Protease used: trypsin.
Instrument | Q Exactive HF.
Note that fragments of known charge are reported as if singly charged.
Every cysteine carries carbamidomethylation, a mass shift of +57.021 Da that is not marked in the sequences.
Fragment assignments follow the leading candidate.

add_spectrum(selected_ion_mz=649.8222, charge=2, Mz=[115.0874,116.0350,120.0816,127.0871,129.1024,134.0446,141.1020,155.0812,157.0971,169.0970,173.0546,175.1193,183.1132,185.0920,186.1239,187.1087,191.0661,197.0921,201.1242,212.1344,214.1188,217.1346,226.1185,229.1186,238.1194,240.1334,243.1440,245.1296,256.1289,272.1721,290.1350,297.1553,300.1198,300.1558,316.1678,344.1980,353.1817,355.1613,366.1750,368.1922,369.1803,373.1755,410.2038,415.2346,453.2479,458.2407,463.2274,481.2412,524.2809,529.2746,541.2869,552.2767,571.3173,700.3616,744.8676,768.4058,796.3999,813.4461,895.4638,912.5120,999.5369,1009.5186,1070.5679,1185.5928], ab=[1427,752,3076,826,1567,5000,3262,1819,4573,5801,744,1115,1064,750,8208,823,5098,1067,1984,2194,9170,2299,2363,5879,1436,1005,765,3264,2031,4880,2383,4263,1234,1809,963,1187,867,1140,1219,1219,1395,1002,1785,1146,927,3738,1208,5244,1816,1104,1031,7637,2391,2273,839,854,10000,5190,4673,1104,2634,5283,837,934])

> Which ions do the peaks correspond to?
y1 +D 134.0446
y2 +G 191.0661
y3 +V 290.1350
b2 +AP 169.0970
b3 +S 256.1289
b4 +P 353.1817
b5 +G 410.2038
b6 +A 481.2412
b7 +A 552.2767
b9 +PF 796.3999
b10 +V 895.4638
b11 +N 1009.5186
y1-H2O 116.0350
y2-H2O 173.0546
b3-H2O 238.1194
b6-H2O 463.2274
a2 141.1020
a6 453.2479
a7 524.2809
a9 768.4058
internal-PG-CO 127.0871
internal-VG-CO 129.1024
internal-PG 155.0812
internal-VG 157.0971
internal-PS 185.0920
internal-VN-CO 186.1239
internal-VN 214.1188
internal-PF-CO 217.1346
internal-PGA 226.1185
internal-AAP 240.1334
internal-PF 245.1296
internal-PGAA 297.1553
internal-APF 316.1678
internal-PFV 344.1980
internal-APFV 415.2346
internal-PFVN 458.2407
imm F 120.0816

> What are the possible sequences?
APSPGAAPFVNVGD (99%)

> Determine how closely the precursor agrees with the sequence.
The mass error is -0.3 ppm, as the calculated m/z is 649.8224.

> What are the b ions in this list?
b2, b3, b4, b5, b6, b7, b9, b10 and b11.